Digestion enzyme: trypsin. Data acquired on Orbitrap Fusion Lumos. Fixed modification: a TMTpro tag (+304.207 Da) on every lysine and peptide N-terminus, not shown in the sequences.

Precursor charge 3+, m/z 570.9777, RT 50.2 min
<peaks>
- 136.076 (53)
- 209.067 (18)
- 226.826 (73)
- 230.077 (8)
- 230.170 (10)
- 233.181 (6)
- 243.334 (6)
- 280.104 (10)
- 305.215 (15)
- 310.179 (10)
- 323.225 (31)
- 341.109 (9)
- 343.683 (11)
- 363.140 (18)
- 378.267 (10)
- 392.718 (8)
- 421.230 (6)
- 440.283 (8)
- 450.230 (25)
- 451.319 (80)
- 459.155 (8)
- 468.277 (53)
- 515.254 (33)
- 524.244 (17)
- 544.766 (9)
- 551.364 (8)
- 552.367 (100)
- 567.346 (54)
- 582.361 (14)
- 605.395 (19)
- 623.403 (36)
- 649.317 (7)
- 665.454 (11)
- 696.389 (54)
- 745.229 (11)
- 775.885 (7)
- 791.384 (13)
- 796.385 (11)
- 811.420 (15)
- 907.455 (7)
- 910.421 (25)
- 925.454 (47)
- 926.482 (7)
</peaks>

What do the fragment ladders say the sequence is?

A precursor at m/z 570.9777 with charge 3+ means a neutral mass of 1709.911 Da.

y ladder as read from the C-terminus, with water plus a proton (19.018) as the base:
y1 451.319: +432.301 = K(+304.21)
y2 552.367: +101.048 = T
y3 623.403: +71.036 = A
Last y -> MH+ (whole peptide): 1087.52 = a gap, left open

b ladder, starting at 1.007 for a proton, read from the N-terminus:
b1 468.277: +467.270 = Y with the terminal +304.21
b2 567.346: +99.069 = V
b3 696.389: +129.043 = E
b4 811.420: +115.031 = D
b5 925.454: +114.034 = N

Between the cleavages of b 925.454 and y 623.403, by the precursor mass: 163.07 = Y

With a calculated mass of 1709.912 Da, YVEDNYATK is the matched peptide.

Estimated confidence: high, 95%
Next best: YVEDNYTAK - very low, 5%
What each peak is for the first candidate: y1 +K (451.319); y2 +T (552.367); y3 +A (623.403); b1 +Y (468.277); b2 +V (567.346); b3 +E (696.389); b4 +D (811.420); b5 +N (925.454); y3-18 (605.395); b5-18 (907.455); a1 (440.283); internal DN (230.077); immonium Y (136.076); tag ion (305.215)